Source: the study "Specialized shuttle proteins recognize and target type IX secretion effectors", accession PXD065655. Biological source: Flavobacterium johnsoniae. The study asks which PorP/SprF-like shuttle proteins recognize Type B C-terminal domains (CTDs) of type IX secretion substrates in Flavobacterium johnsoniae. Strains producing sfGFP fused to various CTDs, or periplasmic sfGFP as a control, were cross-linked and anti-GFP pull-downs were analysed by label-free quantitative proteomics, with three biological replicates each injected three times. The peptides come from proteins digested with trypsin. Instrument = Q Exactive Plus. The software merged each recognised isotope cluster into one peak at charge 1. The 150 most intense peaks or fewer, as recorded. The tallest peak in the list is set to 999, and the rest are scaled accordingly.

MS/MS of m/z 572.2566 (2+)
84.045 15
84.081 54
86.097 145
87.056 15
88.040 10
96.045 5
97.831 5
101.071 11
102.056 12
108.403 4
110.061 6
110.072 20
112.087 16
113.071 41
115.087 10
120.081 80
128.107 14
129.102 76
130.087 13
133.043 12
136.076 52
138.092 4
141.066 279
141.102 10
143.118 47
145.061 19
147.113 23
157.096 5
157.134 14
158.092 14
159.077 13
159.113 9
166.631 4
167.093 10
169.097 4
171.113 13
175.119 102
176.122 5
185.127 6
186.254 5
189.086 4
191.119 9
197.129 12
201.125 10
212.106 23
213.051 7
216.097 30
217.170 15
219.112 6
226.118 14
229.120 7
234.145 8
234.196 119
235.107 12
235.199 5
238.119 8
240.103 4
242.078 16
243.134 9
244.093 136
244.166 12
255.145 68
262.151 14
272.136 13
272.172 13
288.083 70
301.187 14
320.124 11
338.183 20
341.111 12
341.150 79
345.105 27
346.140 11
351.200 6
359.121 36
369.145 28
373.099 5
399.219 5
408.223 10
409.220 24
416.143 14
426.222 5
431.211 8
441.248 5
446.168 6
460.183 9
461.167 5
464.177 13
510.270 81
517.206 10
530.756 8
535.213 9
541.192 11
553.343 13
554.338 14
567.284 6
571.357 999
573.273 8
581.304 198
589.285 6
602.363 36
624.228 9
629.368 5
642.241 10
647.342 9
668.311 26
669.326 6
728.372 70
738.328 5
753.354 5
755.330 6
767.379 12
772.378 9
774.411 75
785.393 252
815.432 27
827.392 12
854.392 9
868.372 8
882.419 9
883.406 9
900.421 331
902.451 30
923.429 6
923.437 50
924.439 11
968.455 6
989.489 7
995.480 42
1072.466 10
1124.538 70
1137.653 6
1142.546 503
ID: AD(+57.02)DGFATAYR (0.85)
Modifications: carbamidomethylation on D2
Molecular formula: C49H70N14O18
Calculated mass: 1142.4993 Da
Share of listed intensity explained: 30%
Cleavages seen: 9 of 9
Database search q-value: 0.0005
Observed mass: 1142.499 Da
Order not fixed by the main ion series: none
Explained peaks: 175.119 -> y1 | 338.183 -> y2 | 409.220 -> y3 | 510.270 -> y4 | 581.304 -> y5 | 728.372 -> y6 | 785.393 -> y7 | 900.421 -> y8 | 1072.466 -> y9 | 244.093 -> b2 | 359.121 -> b3 | 416.143 -> b4 | 158.092 -> y1-NH3 | 767.379 -> y7-H2O | 882.419 -> y8-H2O | 883.406 -> y8-NH3 | 341.111 -> b3-H2O | 216.097 -> a2 | 320.124 -> internal-DGF | 345.105 -> internal-D(+57.02)DG | 88.040 -> imm D | 112.087 -> imm R-NH3 | 120.081 -> imm F | 136.076 -> imm Y | 176.122 -> y1 iso1